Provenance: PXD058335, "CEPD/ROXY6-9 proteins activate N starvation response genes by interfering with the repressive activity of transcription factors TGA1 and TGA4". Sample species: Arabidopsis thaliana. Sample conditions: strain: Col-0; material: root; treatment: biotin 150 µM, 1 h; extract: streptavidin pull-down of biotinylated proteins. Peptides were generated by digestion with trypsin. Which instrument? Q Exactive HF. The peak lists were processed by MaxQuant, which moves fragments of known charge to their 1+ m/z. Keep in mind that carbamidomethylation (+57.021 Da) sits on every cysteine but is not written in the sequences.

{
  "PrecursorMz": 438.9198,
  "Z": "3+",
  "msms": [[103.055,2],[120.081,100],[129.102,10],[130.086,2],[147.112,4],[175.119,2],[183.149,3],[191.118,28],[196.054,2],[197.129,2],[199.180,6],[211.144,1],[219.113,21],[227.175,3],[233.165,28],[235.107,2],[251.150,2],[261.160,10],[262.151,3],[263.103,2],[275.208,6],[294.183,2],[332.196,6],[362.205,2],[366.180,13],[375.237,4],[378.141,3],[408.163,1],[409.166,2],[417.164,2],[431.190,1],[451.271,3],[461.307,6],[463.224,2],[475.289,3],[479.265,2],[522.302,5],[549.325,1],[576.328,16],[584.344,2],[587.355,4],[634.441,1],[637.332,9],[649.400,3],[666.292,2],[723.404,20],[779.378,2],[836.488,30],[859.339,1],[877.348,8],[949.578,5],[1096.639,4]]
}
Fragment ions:
147.11 → y1
275.21 → y2
461.31 → y4
723.40 → y6
362.21 → y6^2
836.49 → y7
949.58 → y8
475.29 → y8^2
1096.64 → y9
584.34 → y10^2
219.11 → b2
366.18 → b3
479.27 → b4
129.10 → y1-18
130.09 → y1-17
191.12 → a2
451.27 → a4
199.18 → int IL-28
227.18 → int IL
233.17 → int FI-28
235.11 → int FD-28
261.16 → int FI
263.10 → int FD
332.20 → int AFI
120.08 → imm F
Possible identities: {"FAFILFDSVKK": 0.99}
Mods: none | Mass error: -0.6 ppm | Backbone bonds with an ion: 8 of 10 | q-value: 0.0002 | Precursor neutral mass: 1313.738 Da